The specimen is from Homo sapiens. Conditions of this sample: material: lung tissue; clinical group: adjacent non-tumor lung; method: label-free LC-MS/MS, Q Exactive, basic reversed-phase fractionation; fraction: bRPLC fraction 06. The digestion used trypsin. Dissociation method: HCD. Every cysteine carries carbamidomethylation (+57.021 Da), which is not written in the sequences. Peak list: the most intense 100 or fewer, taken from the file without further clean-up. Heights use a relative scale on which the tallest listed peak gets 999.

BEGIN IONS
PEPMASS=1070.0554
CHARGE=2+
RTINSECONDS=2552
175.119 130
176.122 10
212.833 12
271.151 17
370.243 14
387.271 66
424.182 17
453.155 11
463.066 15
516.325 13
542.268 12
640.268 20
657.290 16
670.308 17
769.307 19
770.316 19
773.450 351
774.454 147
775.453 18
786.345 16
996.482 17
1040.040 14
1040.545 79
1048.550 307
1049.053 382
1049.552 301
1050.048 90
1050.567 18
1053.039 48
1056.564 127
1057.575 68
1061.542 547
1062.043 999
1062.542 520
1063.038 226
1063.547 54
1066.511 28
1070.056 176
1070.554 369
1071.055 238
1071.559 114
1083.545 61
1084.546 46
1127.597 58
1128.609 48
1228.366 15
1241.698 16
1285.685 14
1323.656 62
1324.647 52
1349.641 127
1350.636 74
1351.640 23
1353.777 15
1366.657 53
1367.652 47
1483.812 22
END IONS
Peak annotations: y1 +R at 175.119 | y3 +LV at 387.271 | y7 at 773.450 | y10 +PAD at 1056.564 | y11 +A at 1127.597 | y13 +LL at 1353.777 | b2 +[Carbamyl]-AR at 271.151 | b5 +EQE at 657.290 | b6 +E at 786.345 | b9 +LLA at 1083.545 | b9++ at 542.268 | b12 +PAD at 1366.657 | y3-NH3 at 370.243 | b5-NH3 at 640.268 | b6-NH3 at 769.307 | b9-NH3 at 1066.511 | b12-NH3 at 1349.641 | p-NH3++ at 1061.542 | p++ at 1070.056 | y1 isotope at 176.122 | b6-NH3 isotope at 770.316 | y7 isotope at 774.454 | y7 2nd isotope at 775.453 | y10 isotope at 1057.575 | p-NH3++ isotope at 1062.043 | p-NH3++ 2nd isotope at 1062.542 | p-NH3++ 3rd isotope at 1063.038 | p++ isotope at 1070.554 | p++ 2nd isotope at 1071.055 | p++ 3rd isotope at 1071.559 | b9 isotope at 1084.546 | y11 isotope at 1128.609 | b12-NH3 isotope at 1350.636 | b12-NH3 2nd isotope at 1351.640 | b12 isotope at 1367.652
Possible peptides:
- [Carbamyl]-AREQEELLAPADGTVELVR (confidence 90%)
Mods: carbamylation on the N-terminus; Share of listed intensity explained: 75%; Cleavages seen: 8 of 18; Protein: Thymidine phosphorylase (TYMP, P19971); Location: 375-393; Measured neutral mass: 2138.096 Da; Residues the ladder does not order: A1-R2, E3-E5, P10-D12, G13-E16, L17-V18